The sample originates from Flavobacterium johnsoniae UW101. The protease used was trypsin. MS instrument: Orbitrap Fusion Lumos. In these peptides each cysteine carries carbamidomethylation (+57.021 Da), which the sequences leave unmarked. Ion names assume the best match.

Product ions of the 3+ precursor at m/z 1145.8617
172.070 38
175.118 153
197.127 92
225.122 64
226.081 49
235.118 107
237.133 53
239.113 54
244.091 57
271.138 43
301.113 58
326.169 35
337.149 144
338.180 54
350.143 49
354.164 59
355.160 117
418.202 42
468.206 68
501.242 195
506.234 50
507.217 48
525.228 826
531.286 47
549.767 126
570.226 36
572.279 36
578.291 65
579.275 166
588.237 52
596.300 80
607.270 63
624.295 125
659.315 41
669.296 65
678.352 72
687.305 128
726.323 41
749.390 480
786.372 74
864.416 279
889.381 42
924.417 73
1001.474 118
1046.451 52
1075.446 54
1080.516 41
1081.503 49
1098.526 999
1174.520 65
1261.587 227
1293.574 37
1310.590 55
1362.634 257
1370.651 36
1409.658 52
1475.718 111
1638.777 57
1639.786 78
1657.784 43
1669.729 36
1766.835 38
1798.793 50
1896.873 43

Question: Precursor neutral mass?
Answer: That works out to 3434.563 Da: (m/z − 1.00728) × 3.

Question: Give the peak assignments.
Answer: 175.118 -> y1 +R, 418.202 -> y3 +QD, 531.286 -> y4 +L, 678.352 -> y5 +F, 749.390 -> y6 +A, 864.416 -> y7 +D, 1001.474 -> y8 +H, 501.242 -> y8 2+, 1098.526 -> y9 +P, 549.767 -> y9 2+, 1261.587 -> y10 +Y, 1362.634 -> y11 +T, 1475.718 -> y12 +L, 1638.777 -> y13 +Y, 1766.835 -> y14 +Q, 225.122 -> b2 +(pyro)-QI, 354.164 -> b3 +E, 468.206 -> b4 +N, 525.228 -> b5 +G, 624.295 -> b6 +V, 1310.590 -> b12, 1409.658 -> b13 +V, 1669.729 -> b15 +ME, 1080.516 -> y9-H2O, 1081.503 -> y9-NH3, 507.217 -> b5-H2O, 607.270 -> b6-NH3, 1293.574 -> b12-NH3, 197.127 -> a2, 326.169 -> a3, 596.300 -> a6, 172.070 -> int NG, 226.081 -> int EN-H2O, 235.118 -> int PH, 237.133 -> int HV, 239.113 -> int TH, 244.091 -> int EN, 271.138 -> int NGV, 301.113 -> int ENG, 338.180 -> int THV, 350.143 -> int PHD, 1639.786 -> y13 M+1

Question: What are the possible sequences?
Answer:
1) (pyro)-QIENGVVDAYTHVMEQYLTYPHDAFLQDR (confidence 99%)

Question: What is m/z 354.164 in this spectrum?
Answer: The ion observed at m/z 354.164 is b3. It represents the first 3 residues (QIE), charge 1+.

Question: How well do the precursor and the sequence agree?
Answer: Compared with the calculated m/z (1145.8699), the error amounts to -7.1 ppm.

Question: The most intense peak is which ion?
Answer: It is y9 at m/z 1098.526: the last 9 residues (PHDAFLQDR), charge 1+.

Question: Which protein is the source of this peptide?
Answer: Iron-containing alcohol dehydrogenase (Fjoh_0760, A5FLW9), residues 185 to 213.